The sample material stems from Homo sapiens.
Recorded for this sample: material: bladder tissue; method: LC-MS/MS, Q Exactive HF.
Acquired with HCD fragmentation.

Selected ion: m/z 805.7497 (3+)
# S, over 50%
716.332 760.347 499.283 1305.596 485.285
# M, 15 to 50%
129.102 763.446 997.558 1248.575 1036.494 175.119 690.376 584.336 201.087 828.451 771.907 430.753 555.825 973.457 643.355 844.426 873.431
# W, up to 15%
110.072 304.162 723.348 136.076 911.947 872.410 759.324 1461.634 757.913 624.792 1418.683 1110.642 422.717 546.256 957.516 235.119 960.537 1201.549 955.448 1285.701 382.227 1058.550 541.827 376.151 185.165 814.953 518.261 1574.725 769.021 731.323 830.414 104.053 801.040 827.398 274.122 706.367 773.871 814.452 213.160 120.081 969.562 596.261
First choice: AEVPRPIPHIGPDYIPTEEER (prob. 99%)
Formula: C108H167N29O34
Precursor mass error: +1.8 ppm
Matched intensity: 57%
Protein: OCIA domain-containing protein 1 (OCIAD1, Q9NX40)
Position in protein: 12-32
Ions assigned:
110.072 → H immonium
136.076 → Y immonium
175.119 → y1
201.087 → b2
235.119 → internal PH
304.162 → y2
376.151 → internal PDY
382.227 → b7++
430.753 → b8++
499.283 → b9++
555.825 → b10++
584.336 → b11++
624.792 → y10++
690.376 → b13++
760.347 → y6
763.446 → b7
771.907 → b14++
828.451 → b15++
873.431 → y7
969.562 → a9
997.558 → b9
1036.494 → y8
1058.550 → y18++
1110.642 → b10
1248.575 → y10
1305.596 → y11
1418.683 → y12